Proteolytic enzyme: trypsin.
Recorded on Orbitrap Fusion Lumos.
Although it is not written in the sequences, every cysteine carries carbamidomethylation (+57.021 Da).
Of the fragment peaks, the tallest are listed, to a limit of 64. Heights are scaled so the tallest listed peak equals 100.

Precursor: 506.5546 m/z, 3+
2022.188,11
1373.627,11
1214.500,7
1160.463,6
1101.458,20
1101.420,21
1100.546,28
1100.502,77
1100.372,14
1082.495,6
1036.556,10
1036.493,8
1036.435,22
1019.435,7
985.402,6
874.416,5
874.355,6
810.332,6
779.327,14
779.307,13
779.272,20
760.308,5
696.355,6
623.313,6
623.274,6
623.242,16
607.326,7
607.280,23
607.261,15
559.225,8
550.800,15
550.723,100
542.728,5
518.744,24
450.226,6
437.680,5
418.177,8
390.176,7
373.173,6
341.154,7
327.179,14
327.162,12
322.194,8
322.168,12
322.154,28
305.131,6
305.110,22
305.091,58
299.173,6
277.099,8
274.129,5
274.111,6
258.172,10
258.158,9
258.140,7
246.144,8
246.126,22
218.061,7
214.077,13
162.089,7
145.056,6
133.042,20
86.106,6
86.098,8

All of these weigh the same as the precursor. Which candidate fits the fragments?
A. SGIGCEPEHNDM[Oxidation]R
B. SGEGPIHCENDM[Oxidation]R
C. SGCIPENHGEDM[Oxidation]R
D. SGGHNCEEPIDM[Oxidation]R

C, sequence SGCIPENHGEDM[Oxidation]R.

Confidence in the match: 0.99
Assignments: 322.154 [y2+], 623.242 [y5+], 760.308 [y6+], 874.355 [y7+], 437.680 [y7++], 550.723 [y9++], 607.261 [y10++], 145.056 [b2+], 305.091 [b3+], 418.177 [b4+], 258.158 [y2-CH4SO+], 305.131 [y2-NH3+], 985.402 [y8-H2O+], 1036.435 [y9-CH4SO+], 277.099 [a3+], 390.176 [a4+], 86.098 [imm(L/I)], 133.042 [imm(C(cam))]